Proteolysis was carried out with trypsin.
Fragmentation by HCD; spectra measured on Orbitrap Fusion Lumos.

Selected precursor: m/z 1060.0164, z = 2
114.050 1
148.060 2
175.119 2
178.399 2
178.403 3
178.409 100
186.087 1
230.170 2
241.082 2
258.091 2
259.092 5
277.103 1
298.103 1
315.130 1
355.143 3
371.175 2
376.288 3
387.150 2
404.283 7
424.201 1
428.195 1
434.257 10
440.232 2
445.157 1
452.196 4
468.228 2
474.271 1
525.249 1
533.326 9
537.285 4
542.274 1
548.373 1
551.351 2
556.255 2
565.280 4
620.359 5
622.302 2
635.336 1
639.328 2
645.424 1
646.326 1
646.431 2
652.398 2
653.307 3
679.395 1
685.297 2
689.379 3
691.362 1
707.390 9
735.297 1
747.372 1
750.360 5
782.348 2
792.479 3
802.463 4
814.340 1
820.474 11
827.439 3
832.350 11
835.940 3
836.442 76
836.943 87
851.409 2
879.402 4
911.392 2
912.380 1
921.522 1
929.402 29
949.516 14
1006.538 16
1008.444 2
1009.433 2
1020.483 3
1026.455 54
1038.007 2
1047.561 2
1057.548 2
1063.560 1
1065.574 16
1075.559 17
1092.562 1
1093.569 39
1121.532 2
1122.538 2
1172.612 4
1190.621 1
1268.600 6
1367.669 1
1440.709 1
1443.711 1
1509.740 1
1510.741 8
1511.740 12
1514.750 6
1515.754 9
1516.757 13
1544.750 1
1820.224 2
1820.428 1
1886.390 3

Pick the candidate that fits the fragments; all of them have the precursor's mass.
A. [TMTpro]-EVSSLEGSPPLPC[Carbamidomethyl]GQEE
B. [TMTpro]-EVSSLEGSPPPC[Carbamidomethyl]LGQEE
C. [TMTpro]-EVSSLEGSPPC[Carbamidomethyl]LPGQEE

Choice B, [TMTpro]-EVSSLEGSPPPC[Carbamidomethyl]LGQEE.

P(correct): 0.99
Fragment annotation:
m/z 1026.455: y9
m/z 1093.569: b8
m/z 929.402: y8
m/z 1075.559: b8-18
m/z 1065.574: a8
m/z 1006.538: b7
m/z 949.516: b6
m/z 1516.757: a12
m/z 820.474: b5
m/z 832.350: y7
m/z 434.257: b1
m/z 533.326: b2
m/z 707.390: b4
m/z 259.092: y2-18
m/z 620.359: b3
m/z 452.196: internal PPPC[Carbamidomethyl]
m/z 565.280: internal PPPC[Carbamidomethyl]L
m/z 1172.612: b9-18
m/z 802.463: b5-18
m/z 653.307: internal PPC[Carbamidomethyl]LGQ
m/z 689.379: b4-18
m/z 792.479: a5
m/z 355.143: internal PPC[Carbamidomethyl]
m/z 556.255: internal PC[Carbamidomethyl]LGQ
m/z 685.297: internal PC[Carbamidomethyl]LGQE
m/z 387.150: y3-18
m/z 1009.433: y9-17
m/z 468.228: internal PPC[Carbamidomethyl]L
m/z 911.392: y8-18
m/z 622.302: internal PPPC[Carbamidomethyl]LG
m/z 1008.444: y9-18
m/z 148.060: y1
m/z 371.175: internal PC[Carbamidomethyl]L
m/z 315.130: internal GQE
m/z 921.522: a6
m/z 428.195: internal PC[Carbamidomethyl]LG
m/z 277.103: y2
m/z 814.340: y7-18
m/z 525.249: internal PPC[Carbamidomethyl]LG
m/z 1190.621: b9
m/z 679.395: a4
m/z 912.380: y8-17
m/z 1544.750: b12
m/z 445.157: y4-17
m/z 735.297: y6